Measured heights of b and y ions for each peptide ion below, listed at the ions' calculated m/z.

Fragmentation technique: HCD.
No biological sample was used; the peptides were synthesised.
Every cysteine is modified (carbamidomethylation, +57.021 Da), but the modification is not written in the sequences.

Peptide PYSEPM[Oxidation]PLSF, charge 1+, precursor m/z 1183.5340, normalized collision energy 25
707.343 : 100 "y6"
721.286 : 42 "b6"
463.255 : 29 "y4"
931.423 : 22 "b8"
1018.455 : 19 "b9"
477.198 : 10 "b4"
923.418 : 5 "y8"
574.251 : 4 "b5"
836.386 : 4 "y7"
610.291 : 2 "y5"
818.339 : 2 "b7"
1086.481 : 2 "y9"

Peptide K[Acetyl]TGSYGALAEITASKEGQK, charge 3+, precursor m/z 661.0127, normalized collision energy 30
855.439 : 100 "y17++"
848.447 : 99 "y8"
272.160 : 60 "b2"
905.963 : 52 "y18++"
747.400 : 47 "y7"
961.531 : 43 "y9"
147.113 : 39 "y1"
1090.574 : 39 "y10"
1161.611 : 38 "y11"
676.362 : 37 "y6"
701.880 : 31 "y14++"
707.336 : 28 "b7"
820.420 : 26 "b8"
446.232 : 24 "b9++"
783.412 : 24 "y15++"
424.727 : 21 "y8++"
637.851 : 17 "y12++"
581.309 : 11 "y11++"
826.928 : 11 "y16++"
1020.500 : 10 "b10"
461.235 : 9 "y4"
891.457 : 9 "b9"
1274.695 : 9 "y12"
410.714 : 8 "b8++"
416.214 : 7 "b4"
481.269 : 7 "y9++"
329.182 : 6 "b3"
332.193 : 6 "y3"

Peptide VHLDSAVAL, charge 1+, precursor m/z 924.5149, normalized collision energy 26
722.383 : 100 "b7"
793.420 : 57 "b8"
623.315 : 46 "b6"
350.219 : 15 "b3"
465.246 : 14 "b4"
237.135 : 12 "b2"
552.278 : 9 "b5"
688.388 : 4 "y7"
825.446 : 4 "y8"

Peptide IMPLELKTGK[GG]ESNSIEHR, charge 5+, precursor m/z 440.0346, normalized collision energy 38
441.220 : 100 "y3"
312.178 : 86 "y2"
175.119 : 54 "y1"
554.305 : 31 "y4"
641.337 : 31 "y5"
842.411 : 19 "y7"
971.454 : 19 "y8"
755.379 : 15 "y6"
245.132 : 10 "b2"
156.593 : 6 "y2++"
686.334 : 6 "y11++"
277.656 : 4 "y4++"
321.172 : 4 "y5++"
342.185 : 4 "b3"
750.382 : 4 "y12++"
421.709 : 3 "y7++"
1270.613 : 3 "y10"

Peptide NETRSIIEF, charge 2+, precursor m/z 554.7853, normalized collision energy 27
814.442 : 100 "b7"
943.484 : 74 "b8"
166.086 : 69 "y1"
701.358 : 45 "b6"
865.478 : 21 "y7"
295.129 : 11 "y2"
244.093 : 8 "b2"
407.725 : 6 "b7++"
472.246 : 6 "b8++"
351.182 : 5 "b6++"
588.274 : 5 "b5"
764.430 : 4 "y6"
408.213 : 3 "y3"
501.242 : 3 "b4"
294.640 : 2 "b5++"
994.520 : 2 "y8"

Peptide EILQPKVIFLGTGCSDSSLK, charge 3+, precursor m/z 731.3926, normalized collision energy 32
1011.441 : 100 "y10"
853.372 : 76 "y8"
243.134 : 43 "b2"
636.320 : 33 "y6"
954.420 : 33 "y9"
796.351 : 32 "y7"
921.577 : 29 "b8"
1068.645 : 29 "b9"
434.261 : 26 "y4"
808.493 : 19 "b7"
854.951 : 19 "y16++"
147.113 : 17 "y1"
1124.525 : 17 "y11"
356.218 : 14 "b3"
477.713 : 11 "y9++"
484.277 : 11 "b4"
260.197 : 6 "y2"
347.229 : 6 "y3"
398.679 : 6 "y7++"
806.424 : 6 "y15++"
975.522 : 6 "y18++"
534.826 : 4 "b9++"
1271.594 : 4 "y12"

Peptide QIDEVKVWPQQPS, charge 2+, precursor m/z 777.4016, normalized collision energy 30
203.103 : 100 "y2"
556.273 : 29 "y5"
998.531 : 18 "b8"
812.451 : 14 "b7"
242.150 : 9 "b2"
1351.700 : 9 "b11"
331.161 : 8 "y3"
742.352 : 8 "y6"
1312.653 : 8 "y11"
585.288 : 7 "b5"
106.050 : 6 "y1"
486.219 : 6 "b4"
969.515 : 6 "y8"
1223.642 : 6 "b10"
612.325 : 5 "b10++"
713.383 : 4 "b6"
357.177 : 2 "b3"
459.220 : 2 "y4"
676.354 : 2 "b11++"
1068.584 : 2 "y9"

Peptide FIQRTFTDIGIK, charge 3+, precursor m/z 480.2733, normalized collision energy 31
589.830 : 100 "y10++"
646.367 : 56 "b5"
430.302 : 35 "y4"
147.113 : 20 "y1"
317.218 : 13 "y3"
261.160 : 7 "b2"
260.197 : 6 "y2"
525.801 : 6 "y9++"
545.329 : 6 "y5"
793.436 : 3 "b6"
894.483 : 2 "b7"
1009.510 : 2 "b8"
1179.616 : 2 "b10"
323.692 : 1 "y6++"

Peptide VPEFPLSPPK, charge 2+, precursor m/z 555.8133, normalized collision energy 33
506.279 : 100 "y9++"
341.218 : 80 "y3"
638.387 : 61 "y6"
785.456 : 46 "y7"
914.498 : 31 "y8"
244.166 : 17 "y2"
428.250 : 17 "y4"
1011.551 : 15 "y9"
197.128 : 11 "b2"
326.171 : 9 "b3"
473.239 : 6 "b4"
319.697 : 5 "y6++"
393.231 : 5 "y7++"
147.113 : 4 "y1"
541.334 : 3 "y5"

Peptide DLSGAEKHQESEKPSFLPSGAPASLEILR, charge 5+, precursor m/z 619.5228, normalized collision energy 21
732.690 : 100 "b21+++"
449.771 : 60 "y8++"
530.330 : 38 "y4"
709.011 : 28 "b20+++"
730.446 : 25 "y6"
401.287 : 14 "y3"
812.384 : 14 "b15++"
643.414 : 12 "y5"
788.720 : 12 "b23+++"
1098.532 : 11 "b21++"
817.731 : 10 "b24+++"
801.483 : 8 "y7"
898.536 : 7 "y8"
942.460 : 7 "b17++"
322.211 : 6 "y5++"
288.203 : 5 "y2"
365.727 : 4 "y6++"
628.643 : 4 "b17+++"
175.119 : 3 "y1"
229.118 : 3 "b2"
765.041 : 3 "b22+++"
656.294 : 2 "b12++"
690.004 : 2 "b19+++"
1063.013 : 2 "b20++"
605.843 : 1 "y12++"
660.994 : 1 "b18+++"

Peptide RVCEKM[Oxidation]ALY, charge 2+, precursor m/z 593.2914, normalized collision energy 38
673.345 : 100 "b5"
545.250 : 53 "b4"
446.212 : 34 "b7++"
182.081 : 19 "y1"
295.165 : 18 "y2"
416.207 : 15 "b3"
410.694 : 14 "b6++"
256.177 : 9 "b2"
820.380 : 8 "b6"
891.418 : 5 "b7"
337.176 : 4 "b5++"
502.754 : 4 "b8++"

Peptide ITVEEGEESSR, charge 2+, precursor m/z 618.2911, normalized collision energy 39
922.375 : 100 "y8"
664.290 : 88 "y6"
793.332 : 83 "y7"
1021.443 : 76 "y9"
1122.491 : 38 "y10"
215.139 : 36 "b2"
478.226 : 32 "y4"
349.183 : 31 "y3"
175.119 : 22 "y1"
262.151 : 9 "y2"
607.268 : 9 "y5"